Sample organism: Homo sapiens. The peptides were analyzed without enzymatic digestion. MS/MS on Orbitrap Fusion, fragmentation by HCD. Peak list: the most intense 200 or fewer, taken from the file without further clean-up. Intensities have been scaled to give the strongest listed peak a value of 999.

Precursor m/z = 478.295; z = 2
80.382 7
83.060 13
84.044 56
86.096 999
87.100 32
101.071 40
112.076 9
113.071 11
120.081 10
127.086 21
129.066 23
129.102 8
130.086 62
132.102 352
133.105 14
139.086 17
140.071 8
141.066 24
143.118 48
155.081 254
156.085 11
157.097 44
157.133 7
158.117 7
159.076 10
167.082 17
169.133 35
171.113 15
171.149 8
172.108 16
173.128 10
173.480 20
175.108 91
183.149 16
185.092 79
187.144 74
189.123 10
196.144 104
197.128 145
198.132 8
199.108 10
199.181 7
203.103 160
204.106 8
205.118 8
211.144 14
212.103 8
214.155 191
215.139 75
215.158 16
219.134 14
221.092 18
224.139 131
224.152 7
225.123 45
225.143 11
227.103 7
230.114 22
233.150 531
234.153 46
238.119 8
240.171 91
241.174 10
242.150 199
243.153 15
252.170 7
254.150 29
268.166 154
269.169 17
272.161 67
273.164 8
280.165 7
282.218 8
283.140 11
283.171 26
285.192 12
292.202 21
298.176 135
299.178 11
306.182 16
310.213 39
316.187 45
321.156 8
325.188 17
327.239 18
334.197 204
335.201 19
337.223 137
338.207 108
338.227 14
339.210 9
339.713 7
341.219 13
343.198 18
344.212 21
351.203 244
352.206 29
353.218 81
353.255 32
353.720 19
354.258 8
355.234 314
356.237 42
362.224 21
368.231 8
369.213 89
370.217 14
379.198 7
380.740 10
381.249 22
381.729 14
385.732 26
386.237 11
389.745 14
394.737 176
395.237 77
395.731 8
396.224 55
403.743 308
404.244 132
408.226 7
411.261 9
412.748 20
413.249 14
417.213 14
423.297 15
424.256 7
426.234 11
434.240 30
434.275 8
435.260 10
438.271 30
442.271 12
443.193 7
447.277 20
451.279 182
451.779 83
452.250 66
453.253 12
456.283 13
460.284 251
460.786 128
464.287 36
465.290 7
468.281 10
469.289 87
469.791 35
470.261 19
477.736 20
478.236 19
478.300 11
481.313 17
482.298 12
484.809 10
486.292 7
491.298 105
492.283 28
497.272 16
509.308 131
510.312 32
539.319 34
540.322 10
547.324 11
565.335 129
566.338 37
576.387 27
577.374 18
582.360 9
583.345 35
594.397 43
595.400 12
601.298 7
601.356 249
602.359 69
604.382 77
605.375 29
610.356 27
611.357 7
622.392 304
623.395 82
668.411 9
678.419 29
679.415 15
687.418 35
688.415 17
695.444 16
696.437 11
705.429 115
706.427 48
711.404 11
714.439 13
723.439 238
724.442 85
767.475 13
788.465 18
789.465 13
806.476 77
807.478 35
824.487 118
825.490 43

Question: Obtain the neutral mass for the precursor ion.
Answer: It is 954.575 Da, since (m/z − 1.00728) × 2 gives that value.

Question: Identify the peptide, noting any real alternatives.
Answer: QLLPGITTL, probability 0.99

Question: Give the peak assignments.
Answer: 84.044 imm(Q-NH3); 86.096 imm(L/I); 87.100 imm(L/I) isotope; 101.071 a1; 127.086 int PG-CO; 132.102 y1; 133.105 y1 isotope; 143.118 int GI-CO; 155.081 int PG; 156.085 int PG isotope; 171.113 int GI; 175.108 int TT-CO; 183.149 int LP-CO; 185.092 int TT-H2O; 203.103 int TT; 204.106 int TT isotope; 211.144 int LP; 214.155 a2; 215.139 y2-H2O; 215.158 a2 isotope; 224.139 b2-H2O; 225.123 b2-NH3; 225.143 b2-H2O isotope; 233.150 y2; 234.153 y2 isotope; 242.150 b2; 243.153 b2 isotope; 254.150 int GIT-H2O; 268.166 int LPG; 269.169 int LPG isotope; 272.161 int GIT; 273.164 int GIT isotope; 316.187 y3-H2O; 327.239 a3; 334.197 y3; 335.201 y3 isotope; 337.223 b3-H2O; 338.207 b3-NH3; 338.227 b3-H2O isotope; 339.210 b3-NH3 isotope; 355.234 b3; 356.237 b3 isotope; 369.213 int PGIT; 370.217 int PGIT isotope; 381.249 int LLPG; 434.275 b4-H2O; 435.260 b4-NH3; 447.277 y4; 469.289 precursor-H2O++; 469.791 precursor-H2O++ isotope; 470.261 int PGITT; 481.313 a5; 486.292 y5-H2O; 491.298 b5-H2O; 492.283 b5-NH3; 509.308 b5; 510.312 b5 isotope; 583.345 y6-H2O; 594.397 a6; 595.400 a6 isotope; 601.356 y6; 602.359 y6 isotope; 604.382 b6-H2O; 622.392 b6; 623.395 b6 isotope; 695.444 a7; 705.429 b7-H2O; 706.427 b7-H2O isotope; 714.439 y7; 723.439 b7; 724.442 b7 isotope; 806.476 b8-H2O; 807.478 b8-H2O isotope; 824.487 b8; 825.490 b8 isotope

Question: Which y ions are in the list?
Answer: y1, y2, y3, y4, y6 and y7.

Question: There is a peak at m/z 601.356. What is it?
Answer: The peak at m/z 601.356 comes from y6, that is, the last 6 residues (PGITTL), charge 1+.

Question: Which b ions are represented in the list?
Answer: b2, b3, b5, b6, b7 and b8.

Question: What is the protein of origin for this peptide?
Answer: PiggyBac transposable element-derived protein 1 (PGBD1, Q96JS3), residues 160 to 168.